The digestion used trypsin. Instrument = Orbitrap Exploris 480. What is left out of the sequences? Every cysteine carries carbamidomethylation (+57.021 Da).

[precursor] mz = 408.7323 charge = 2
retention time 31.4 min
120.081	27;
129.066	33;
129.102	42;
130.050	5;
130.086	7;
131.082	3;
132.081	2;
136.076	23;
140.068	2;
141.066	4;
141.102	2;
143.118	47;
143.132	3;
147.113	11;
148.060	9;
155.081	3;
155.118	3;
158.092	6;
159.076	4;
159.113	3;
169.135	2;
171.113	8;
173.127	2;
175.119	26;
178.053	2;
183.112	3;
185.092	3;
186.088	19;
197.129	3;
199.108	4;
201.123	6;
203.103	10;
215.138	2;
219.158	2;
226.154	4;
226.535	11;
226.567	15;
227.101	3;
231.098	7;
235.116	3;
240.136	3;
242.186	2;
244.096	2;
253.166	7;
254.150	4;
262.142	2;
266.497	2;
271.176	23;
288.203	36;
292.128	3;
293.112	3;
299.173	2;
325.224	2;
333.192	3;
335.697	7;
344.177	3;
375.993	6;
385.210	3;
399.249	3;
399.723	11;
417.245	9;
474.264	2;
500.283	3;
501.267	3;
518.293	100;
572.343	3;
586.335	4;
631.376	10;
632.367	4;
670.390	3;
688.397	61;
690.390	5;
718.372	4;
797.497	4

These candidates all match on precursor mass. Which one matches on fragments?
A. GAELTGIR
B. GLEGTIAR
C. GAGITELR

Answer C: GAGITELR.

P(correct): 99%
Peak identities: {"b2": 129.066, "internal GI-CO": 143.118, "a3": 158.092, "internal GI": 171.113, "y1": 175.119, "b3": 186.088, "internal IT-H2O": 197.129, "internal TE-CO": 203.103, "internal IT": 215.138, "internal TE": 231.098, "y2-NH3": 271.176, "y2": 288.203, "b4": 299.173, "y6-H2O++": 335.697, "precursor-H2O++": 399.723, "y3": 417.245, "y4-H2O": 500.283, "y4-NH3": 501.267, "y4": 518.293, "y5": 631.376, "y6-H2O": 670.390, "y6": 688.397}